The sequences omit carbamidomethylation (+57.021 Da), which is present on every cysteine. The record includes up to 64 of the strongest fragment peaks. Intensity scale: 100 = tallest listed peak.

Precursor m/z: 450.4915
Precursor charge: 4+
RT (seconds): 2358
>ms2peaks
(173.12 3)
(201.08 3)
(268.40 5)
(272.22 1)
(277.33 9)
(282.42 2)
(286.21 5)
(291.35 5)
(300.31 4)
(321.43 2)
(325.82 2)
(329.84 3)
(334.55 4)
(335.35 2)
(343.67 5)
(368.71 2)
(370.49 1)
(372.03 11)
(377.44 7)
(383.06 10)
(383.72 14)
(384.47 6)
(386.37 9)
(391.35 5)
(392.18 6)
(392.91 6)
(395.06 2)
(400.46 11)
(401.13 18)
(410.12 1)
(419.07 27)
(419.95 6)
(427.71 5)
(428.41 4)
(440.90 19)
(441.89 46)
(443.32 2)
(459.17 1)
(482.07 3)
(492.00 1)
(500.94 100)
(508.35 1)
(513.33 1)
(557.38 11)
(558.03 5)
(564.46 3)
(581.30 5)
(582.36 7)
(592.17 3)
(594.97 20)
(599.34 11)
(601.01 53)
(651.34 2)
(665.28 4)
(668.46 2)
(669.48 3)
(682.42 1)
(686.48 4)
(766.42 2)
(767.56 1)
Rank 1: QKGEGVSLYAPSHGLQK
Confidence: 0.99
Not ruled out: none
Elemental formula: C79H127N23O25 | Calculated mass: 1797.9373 Da | Error: -0.3 ppm | Intensity explained: 51% | Bond coverage: 5 of 16 | Measured neutral mass: 1797.937 Da | Order taken from the database: Q1-V6, P11-K17
Fragment annotation:
  286.21 a3
  372.03 y10^3+
  383.72 y7^2+
  400.46 b8^2+
  401.13 y11^3+
  419.07 y8^2+
  500.94 y9^2+
  581.30 b6-18
  599.34 b6
  601.01 y11^2+
  651.34 y6-18
  686.48 b7
  766.42 y7
  767.56 y7 M+1

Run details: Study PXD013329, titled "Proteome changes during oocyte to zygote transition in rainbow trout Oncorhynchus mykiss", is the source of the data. The sample material stems from Oncorhynchus mykiss. Sample details: material: egg; extract: 1% SDS lysate, in-gel trypsin digest. The protease used was trypsin. Fragmentation by CID; spectra measured on LTQ Orbitrap Elite. MS2 resolution: low (0.5 m/z tolerance).